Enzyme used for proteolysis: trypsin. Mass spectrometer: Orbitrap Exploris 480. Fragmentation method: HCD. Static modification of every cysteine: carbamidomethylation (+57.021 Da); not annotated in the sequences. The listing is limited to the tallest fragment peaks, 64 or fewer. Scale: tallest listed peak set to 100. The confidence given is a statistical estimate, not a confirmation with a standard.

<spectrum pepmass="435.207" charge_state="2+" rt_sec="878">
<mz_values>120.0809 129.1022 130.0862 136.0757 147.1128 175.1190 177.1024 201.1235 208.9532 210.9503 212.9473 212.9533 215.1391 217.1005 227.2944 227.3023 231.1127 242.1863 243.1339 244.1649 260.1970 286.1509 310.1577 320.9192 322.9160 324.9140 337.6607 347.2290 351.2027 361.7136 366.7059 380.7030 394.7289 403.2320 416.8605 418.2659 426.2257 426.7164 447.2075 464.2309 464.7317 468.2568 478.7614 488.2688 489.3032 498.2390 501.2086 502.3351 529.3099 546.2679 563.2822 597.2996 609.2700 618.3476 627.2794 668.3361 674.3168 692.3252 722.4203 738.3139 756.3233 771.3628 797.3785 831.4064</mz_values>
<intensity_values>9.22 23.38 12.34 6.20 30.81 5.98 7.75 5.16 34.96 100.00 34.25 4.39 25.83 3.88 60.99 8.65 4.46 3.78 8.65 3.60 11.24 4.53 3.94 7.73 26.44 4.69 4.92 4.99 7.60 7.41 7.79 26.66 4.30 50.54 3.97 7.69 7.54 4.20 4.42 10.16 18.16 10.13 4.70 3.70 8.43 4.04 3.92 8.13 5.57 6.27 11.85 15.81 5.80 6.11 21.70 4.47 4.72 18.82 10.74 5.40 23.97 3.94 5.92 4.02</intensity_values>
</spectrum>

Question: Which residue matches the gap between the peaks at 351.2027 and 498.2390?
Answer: It works out to 147.0363, which fits methionine (M) with oxidation (residue mass 147.0354).

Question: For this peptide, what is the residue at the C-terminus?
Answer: Lysine (K).

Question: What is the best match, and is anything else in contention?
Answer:
- LEEM(+15.99)GFK (confidence 99%)

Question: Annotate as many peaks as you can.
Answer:
147.1128  y1+
215.1391  a2+
756.3233  y6+
129.1022  y1-H2O+
627.2794  y5+
692.3252  y6-CH4SO+
130.0862  y1-NH3+
563.2822  y5-CH4SO+
120.0809  imm(F)
243.1339  b2+
351.2027  y3+
609.2700  y5-H2O+
738.3139  y6-H2O+
498.2390  y4+
Further peaks fit a co-eluting peptide: ETVREAEAASIK, charge 3, m/z 435.23; its peaks: y2+ 260.1970, y3+ 347.2290, y4+ 418.2659, y5+ 489.3032, y6+ 618.3476